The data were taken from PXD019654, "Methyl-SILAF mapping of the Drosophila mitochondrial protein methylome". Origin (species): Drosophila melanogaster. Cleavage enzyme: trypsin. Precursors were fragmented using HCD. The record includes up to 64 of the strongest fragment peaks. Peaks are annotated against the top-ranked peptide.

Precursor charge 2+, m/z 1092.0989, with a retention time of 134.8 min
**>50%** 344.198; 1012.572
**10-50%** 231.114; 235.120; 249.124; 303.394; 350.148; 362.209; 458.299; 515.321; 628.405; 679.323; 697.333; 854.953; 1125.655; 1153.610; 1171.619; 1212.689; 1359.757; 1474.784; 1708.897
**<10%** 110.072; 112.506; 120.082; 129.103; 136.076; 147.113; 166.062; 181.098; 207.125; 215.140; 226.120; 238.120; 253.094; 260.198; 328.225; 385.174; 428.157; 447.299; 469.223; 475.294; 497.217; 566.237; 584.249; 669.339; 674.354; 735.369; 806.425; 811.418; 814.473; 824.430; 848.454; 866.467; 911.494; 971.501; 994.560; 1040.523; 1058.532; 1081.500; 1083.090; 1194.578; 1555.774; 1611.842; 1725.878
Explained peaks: 147.113 (y1 +K), 260.198 (y2 +L), 458.299 (y4 +PT), 515.321 (y5 +G), 628.405 (y6 +L), 814.473 (y8 +GE), 1012.572 (y10 +PT), 1125.655 (y11 +I), 1212.689 (y12 +S), 1359.757 (y13 +F), 1474.784 (y14 +D), 1611.842 (y15 +H), 806.425 (y15²⁺), 1708.897 (y16 +P), 854.953 (y16²⁺), 911.494 (y17²⁺ +L), 249.124 (b2 +FT), 362.209 (b3 +I), 475.294 (b4 +L), 824.430 (b7 +PHD), 971.501 (b8 +F), 1058.532 (b9 +S), 1171.619 (b10 +I), 1555.774 (b14), 1725.878 (b16 +LG), 129.103 (y1-H2O), 994.560 (y10-H2O), 231.114 (b2-H2O), 344.198 (b3-H2O), 1040.523 (b9-H2O), 1153.610 (b10-H2O), 447.299 (a4), 1083.090 (p-H2O²⁺), 207.125 (internal PH-CO), 215.140 (internal TI), 235.120 (internal PH), 253.094 (internal HD), 328.225 (internal TIL), 350.148 (internal PHD), 385.174 (internal PTGE), 497.217 (internal PHDF), 584.249 (internal PHDFS), 697.333 (internal PHDFSI), 110.072 (imm. H), 120.082 (imm. F)
What it could be: {"FTILPHDFSIPTGELGPTLK": "secure"}
PTMs: none; Calculated monoisotopic mass: 2182.1674 Da; Precursor error: +7.3 ppm; Share of listed intensity explained: 86%; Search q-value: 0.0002; Protein's organism: Drosophila melanogaster; Order taken from the database: F1-T2, P11-T12, G13-E14, P17-T18